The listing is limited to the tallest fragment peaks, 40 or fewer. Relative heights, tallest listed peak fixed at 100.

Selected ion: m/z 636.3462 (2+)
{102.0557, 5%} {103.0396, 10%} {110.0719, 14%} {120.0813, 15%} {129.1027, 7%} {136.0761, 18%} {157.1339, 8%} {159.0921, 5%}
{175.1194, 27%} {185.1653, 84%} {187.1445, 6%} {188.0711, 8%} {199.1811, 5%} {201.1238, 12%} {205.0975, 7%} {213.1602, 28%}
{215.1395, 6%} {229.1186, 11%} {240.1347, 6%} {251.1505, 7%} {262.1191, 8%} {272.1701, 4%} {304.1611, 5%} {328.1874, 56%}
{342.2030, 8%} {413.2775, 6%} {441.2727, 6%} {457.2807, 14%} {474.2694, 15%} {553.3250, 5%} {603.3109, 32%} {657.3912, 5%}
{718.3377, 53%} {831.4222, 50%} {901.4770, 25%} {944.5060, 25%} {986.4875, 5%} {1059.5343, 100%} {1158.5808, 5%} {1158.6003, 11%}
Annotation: 175.12 y1, 304.16 y2, 474.27 y4, 603.31 y5, 718.34 y6, 831.42 y7, 944.51 y8, 1059.53 y9, 1158.60 y10, 213.16 b2, 328.19 b3, 441.27 b4, 185.17 a2, 413.28 a4, 201.12 internal DL-CO, 229.12 internal DL, 342.20 internal DLL, 102.06 Imm-E
Best match: LVDLLDEAVER
Confidence: very high
Other contenders: n/a
Mods: none
Calculated mass: 1270.6769 Da
Error: +0.8 ppm
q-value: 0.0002
Order not fixed by the main ion series: A8-V9

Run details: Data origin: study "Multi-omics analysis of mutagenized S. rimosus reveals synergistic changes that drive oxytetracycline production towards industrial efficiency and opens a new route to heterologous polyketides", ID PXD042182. Source organism: Streptomyces rimosus subsp. rimosus. Experimental condition: material: cells. The digesting enzyme was trypsin. Acquisition was done on Q Exactive HF. Note that fragments of known charge are reported as if singly charged.